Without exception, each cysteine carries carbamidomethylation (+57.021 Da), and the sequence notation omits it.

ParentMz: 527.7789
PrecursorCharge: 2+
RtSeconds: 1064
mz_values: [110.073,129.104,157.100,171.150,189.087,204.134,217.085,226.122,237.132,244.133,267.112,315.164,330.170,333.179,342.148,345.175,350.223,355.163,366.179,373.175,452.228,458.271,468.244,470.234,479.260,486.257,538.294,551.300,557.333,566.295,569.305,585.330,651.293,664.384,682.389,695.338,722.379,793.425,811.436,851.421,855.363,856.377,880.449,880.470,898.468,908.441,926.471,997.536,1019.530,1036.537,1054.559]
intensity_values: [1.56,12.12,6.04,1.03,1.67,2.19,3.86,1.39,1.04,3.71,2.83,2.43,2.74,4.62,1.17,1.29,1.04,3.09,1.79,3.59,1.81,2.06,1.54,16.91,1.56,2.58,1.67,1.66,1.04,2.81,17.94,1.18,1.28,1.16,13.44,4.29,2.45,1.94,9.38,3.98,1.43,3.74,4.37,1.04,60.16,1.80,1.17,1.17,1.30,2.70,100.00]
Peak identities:
204.13  y2
333.18  y3
470.23  y4
569.31  y5
682.39  y6
811.44  y7
898.47  y8
997.54  y9
157.10  b2
244.13  b3
373.18  b4
486.26  b5
585.33  b6
722.38  b7
851.42  b8
908.44  b9
315.16  y3-H2O
452.23  y4-H2O
551.30  y5-H2O
664.38  y6-H2O
793.43  y7-H2O
880.45  y8-H2O
226.12  b3-H2O
355.16  b4-H2O
468.24  b5-H2O
129.10  a2
557.33  a6
1054.56  prec
189.09  internal SE-CO
217.09  internal SE
267.11  internal HE
330.17  internal SEI
366.18  internal VHE
479.26  internal EIVH
110.07  immonium H
Best candidate: GVSEIVHEGK
Estimated confidence: confident
PTMs: none | Molecular formula: C45H75N13O16 | Precursor mass error: -2.1 ppm | Share of listed intensity explained: 91% | Backbone bonds with an ion: 9 of 9 | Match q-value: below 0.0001

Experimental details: Cleaved with trypsin.